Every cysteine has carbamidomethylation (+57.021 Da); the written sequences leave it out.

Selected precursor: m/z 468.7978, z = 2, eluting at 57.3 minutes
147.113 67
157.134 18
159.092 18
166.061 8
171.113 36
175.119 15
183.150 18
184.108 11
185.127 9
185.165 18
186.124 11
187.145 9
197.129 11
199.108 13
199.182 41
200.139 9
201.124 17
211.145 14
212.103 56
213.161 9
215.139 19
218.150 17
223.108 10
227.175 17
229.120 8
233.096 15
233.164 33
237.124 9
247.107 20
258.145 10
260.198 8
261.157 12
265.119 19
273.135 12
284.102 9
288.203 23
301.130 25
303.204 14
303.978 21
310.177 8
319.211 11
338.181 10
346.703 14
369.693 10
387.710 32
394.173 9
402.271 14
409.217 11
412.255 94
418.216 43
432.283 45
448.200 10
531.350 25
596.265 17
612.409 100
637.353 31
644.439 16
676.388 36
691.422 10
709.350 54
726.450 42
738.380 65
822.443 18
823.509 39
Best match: IPNPIVGVK
Chance of being right: 99%
Modified residues: none
Intensity explained: 28%
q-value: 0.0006
Protein match: Poly(A) polymerase alpha (PAPOLA, P25500)
Location: 636-644
Organism: Bos taurus
Order not fixed by the main ion series: P4-I5
Explained peaks: 147.113 y1, 183.150 a2, 211.145 b2, 303.204 y3, 402.271 y4, 412.255 y8++, 612.409 y6, 691.422 b7, 726.450 y7, 823.509 y8

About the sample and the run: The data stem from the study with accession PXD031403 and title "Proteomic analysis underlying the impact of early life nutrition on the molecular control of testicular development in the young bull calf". Biological source: Bos taurus. The sample: material: testes parenchyma. Proteolytic enzyme: trypsin. The spectra come from Q Exactive, and fragmentation was by HCD.